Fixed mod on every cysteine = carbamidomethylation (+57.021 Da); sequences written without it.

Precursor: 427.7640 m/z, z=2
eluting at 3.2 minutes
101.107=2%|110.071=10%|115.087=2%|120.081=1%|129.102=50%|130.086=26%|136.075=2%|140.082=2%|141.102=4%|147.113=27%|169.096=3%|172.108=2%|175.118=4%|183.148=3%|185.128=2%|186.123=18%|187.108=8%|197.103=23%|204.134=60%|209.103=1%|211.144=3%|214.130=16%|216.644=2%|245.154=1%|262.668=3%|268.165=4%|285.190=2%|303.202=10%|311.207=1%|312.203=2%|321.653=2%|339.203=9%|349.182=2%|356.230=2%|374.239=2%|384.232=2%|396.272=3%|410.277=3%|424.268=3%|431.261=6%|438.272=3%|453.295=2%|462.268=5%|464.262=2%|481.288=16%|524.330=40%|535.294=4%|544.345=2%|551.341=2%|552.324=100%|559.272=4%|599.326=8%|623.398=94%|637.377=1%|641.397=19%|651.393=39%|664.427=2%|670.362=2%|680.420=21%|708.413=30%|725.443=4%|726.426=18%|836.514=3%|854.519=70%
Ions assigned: imm. K = 101.11; y1-H2O = 129.10; y1-NH3 = 130.09; y1 = 147.11; int(PL-CO) = 183.15; y2-H2O = 186.12; y2-NH3 = 187.11; b2-NH3 = 197.10; y2 = 204.13; int(PL) = 211.14; b2 = 214.13; int(PLG) = 268.17; y3-H2O = 285.19; y3 = 303.20; int(PLGA) = 339.20; y4-H2O = 356.23; y4 = 374.24; a4 = 396.27; b4 = 424.27; y5 = 431.26; int(PLGAV) = 438.27; a5 = 453.30; b5-NH3 = 464.26; b5 = 481.29; a6 = 524.33; b6-NH3 = 535.29; y6 = 544.35; b6 = 552.32; a7 = 623.40; y7 = 641.40; b7 = 651.39; a8 = 680.42; b8 = 708.41; precursor = 854.52
Top candidate: GRPLGAVGK
Assignment confidence: 99%
Formula: C37H67N13O10 | Cleavages seen: 7 of 8 | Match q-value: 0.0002 | Precursor neutral mass: 853.513 Da | Residues whose order the peaks leave open: G1-R2

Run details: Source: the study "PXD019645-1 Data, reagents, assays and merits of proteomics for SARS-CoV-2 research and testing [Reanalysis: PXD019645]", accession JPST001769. Cell line proteomes, likely fractionated for deep coverage and in part stable isotope labelled; LC-MS/MS on Orbitrap Fusion Lumos; reprocessed with MaxQuant. The peptides come from proteins digested with trypsin. Measurements were performed with Orbitrap Fusion Lumos as the instrument.